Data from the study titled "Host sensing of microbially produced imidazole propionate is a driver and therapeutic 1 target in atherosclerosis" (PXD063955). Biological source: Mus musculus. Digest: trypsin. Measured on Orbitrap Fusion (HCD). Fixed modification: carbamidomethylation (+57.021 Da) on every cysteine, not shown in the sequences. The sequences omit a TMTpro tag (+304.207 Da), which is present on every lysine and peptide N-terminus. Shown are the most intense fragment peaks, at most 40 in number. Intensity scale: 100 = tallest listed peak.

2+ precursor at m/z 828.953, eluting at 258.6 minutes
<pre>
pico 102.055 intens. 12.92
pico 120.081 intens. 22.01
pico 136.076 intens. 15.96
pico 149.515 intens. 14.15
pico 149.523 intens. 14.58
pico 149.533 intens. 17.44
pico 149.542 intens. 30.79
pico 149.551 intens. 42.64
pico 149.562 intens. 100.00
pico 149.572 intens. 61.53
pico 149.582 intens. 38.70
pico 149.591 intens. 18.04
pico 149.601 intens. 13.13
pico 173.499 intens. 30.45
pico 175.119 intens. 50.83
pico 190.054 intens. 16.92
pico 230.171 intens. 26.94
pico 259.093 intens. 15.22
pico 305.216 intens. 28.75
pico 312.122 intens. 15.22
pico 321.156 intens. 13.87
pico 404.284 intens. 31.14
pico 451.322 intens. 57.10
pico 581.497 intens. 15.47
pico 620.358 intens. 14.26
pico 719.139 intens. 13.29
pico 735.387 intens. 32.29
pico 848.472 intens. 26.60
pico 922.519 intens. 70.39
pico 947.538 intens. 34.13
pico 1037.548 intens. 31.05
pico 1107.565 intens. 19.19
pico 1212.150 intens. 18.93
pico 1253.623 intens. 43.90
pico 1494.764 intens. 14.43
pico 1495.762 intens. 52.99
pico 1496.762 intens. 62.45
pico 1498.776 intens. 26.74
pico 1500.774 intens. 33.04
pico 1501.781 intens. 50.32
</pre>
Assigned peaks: 136.076 = imm(Y); 175.119 = y1; 305.216 = whole tag; 321.156 = y2-17; 404.284 = b1; 620.358 = b3; 735.387 = b4; 848.472 = b5; 922.519 = y7; 947.538 = b6; 1037.548 = y8; 1107.565 = b7; 1253.623 = y10
Interpretation: VTDDLVCLVYR
Assignment confidence: 99%
Modifications: only the fixed ones
Elemental formula: C67[13C]7H122N16[15N]2O22S
Monoisotopic mass: 1655.8877 Da
Bonds covered: 7 of 10
Protein match: Signal recognition particle 9 kDa protein (Srp9, P49962)
Location: 42-52
Taxon: Mus musculus
Measured neutral mass: 1655.891 Da
Order not shown by the fragments: T2-D3, L8-Y10